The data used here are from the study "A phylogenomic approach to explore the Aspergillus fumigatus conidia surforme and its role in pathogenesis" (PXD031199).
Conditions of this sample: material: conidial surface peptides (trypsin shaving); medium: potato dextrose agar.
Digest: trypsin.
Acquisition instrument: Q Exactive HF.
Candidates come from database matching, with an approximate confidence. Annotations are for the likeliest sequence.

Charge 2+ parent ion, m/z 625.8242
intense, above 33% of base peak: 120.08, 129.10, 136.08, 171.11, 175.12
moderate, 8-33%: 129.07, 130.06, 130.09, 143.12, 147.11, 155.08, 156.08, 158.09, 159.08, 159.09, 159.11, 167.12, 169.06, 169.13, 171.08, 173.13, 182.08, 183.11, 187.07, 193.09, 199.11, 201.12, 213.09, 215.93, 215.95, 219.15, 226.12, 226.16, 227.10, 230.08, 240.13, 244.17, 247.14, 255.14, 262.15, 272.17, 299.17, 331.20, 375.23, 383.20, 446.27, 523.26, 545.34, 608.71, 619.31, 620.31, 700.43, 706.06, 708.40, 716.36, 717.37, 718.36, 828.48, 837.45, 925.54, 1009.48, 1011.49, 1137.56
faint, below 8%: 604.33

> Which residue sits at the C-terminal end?
The residue is arginine (R).

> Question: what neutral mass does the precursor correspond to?
Computed: 1249.634 Da. Method: (m/z − 1.00728) × 2.

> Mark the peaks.
175.12  y1
262.15  y2
375.23  y3
446.27  y4
545.34  y5
708.40  y6
837.45  y7
1009.48  y9
1137.56  y11
171.11  b2
299.17  b4
158.09  y1-NH3
143.12  a2
136.08  Y immonium

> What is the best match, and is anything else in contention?
LGAGDEYVALSR (99%)

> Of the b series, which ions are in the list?
b2 and b4.

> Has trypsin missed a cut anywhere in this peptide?
Missed sites: 0.